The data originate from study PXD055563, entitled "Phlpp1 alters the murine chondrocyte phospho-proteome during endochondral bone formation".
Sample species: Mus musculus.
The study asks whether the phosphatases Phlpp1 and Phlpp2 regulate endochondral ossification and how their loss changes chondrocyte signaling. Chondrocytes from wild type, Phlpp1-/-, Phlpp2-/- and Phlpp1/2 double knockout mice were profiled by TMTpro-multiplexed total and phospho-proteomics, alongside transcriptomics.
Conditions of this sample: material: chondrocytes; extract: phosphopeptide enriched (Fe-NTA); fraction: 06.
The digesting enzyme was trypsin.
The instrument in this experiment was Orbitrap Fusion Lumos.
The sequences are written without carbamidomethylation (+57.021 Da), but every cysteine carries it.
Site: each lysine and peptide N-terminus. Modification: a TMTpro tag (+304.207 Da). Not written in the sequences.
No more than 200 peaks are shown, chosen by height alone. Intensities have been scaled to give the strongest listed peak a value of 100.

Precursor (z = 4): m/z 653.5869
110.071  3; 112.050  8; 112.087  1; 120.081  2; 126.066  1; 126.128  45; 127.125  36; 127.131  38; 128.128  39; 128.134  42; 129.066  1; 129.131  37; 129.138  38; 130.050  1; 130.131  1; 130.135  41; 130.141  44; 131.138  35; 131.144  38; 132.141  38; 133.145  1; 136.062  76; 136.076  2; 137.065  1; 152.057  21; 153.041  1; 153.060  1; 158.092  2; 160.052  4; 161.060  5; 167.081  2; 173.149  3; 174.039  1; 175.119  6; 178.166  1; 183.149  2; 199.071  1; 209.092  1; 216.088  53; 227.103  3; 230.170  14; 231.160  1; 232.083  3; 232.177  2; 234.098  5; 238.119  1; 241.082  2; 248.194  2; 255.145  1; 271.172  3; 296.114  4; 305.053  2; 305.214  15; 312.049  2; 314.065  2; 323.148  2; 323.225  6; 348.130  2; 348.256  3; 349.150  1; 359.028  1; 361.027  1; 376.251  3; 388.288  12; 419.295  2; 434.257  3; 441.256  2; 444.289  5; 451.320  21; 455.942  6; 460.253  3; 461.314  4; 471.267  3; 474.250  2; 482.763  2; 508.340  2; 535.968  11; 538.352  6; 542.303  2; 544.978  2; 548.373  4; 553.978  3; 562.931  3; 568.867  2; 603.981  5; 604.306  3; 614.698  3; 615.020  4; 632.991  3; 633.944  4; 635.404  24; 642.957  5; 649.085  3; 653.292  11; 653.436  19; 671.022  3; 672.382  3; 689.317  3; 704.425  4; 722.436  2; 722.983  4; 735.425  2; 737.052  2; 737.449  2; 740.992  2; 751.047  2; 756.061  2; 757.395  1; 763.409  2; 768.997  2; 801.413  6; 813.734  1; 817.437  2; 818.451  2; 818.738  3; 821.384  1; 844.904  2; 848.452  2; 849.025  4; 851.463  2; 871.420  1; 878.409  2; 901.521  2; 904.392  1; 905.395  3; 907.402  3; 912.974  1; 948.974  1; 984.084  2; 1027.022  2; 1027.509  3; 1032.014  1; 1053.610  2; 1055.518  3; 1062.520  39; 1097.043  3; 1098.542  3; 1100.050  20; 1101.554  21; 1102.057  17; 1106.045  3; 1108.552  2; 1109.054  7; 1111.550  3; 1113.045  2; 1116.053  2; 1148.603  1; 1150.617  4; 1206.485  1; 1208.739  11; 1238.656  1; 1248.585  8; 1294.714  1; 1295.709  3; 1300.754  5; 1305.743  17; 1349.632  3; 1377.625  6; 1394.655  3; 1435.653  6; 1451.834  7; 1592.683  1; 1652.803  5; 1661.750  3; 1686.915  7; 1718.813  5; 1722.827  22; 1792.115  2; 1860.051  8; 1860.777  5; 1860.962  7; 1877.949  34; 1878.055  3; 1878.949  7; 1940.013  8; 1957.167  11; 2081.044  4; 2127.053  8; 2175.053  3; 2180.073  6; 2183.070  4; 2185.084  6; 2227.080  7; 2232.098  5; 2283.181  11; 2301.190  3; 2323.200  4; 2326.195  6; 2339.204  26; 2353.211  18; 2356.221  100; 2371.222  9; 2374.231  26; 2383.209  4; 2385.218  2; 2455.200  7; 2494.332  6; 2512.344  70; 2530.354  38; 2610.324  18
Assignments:
y_1 +K 451.32
y_2 +S 538.35
y_3 +P 635.40
b_1 +R 461.31
b_1^2 231.16
b_4 +PME 818.45
b_5^2 +E 474.25
b_6 +D 1062.52
b_8 +GE 1248.59
b_9 +E 1377.63
b_9^2 689.32
b_10^3 +K 603.98
y_4-H3PO4 704.43
y_5-H3PO4^2 568.87
y_8-H3PO4 1451.83
y_10-H3PO4^2 848.45
y_11-H3PO4^2 912.97
y_13-H3PO4^2 1027.02
b_2-NH3^2 271.17
b_3-NH3 672.38
b_13-H3PO4^2 1032.01
a_9 1349.63
prec-H2O^4 649.09
imm(R-NH3) 112.09
intact tag 305.21
reporter 126.13
reporter 127.13
reporter 127.13
reporter 128.13
reporter 128.13
reporter 129.13
reporter 129.14
reporter 130.13
reporter 130.14
reporter 130.14
reporter 131.14
reporter 131.14
reporter 132.14
reporter 133.15
First choice: RPMEEDGEEKS(+79.97)PSK
ID confidence: fairly confident
Other possibilities: none found
Mods: phosphorylation on S11
Calculated monoisotopic mass: 2610.3182 Da
Mass error: +0.1 ppm
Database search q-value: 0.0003
Source protein: Interleukin enhancer-binding factor 3 (Ilf3, Q9Z1X4)
Protein positions: 372-385
Residues the ladder does not order: P2-E4, G7-E8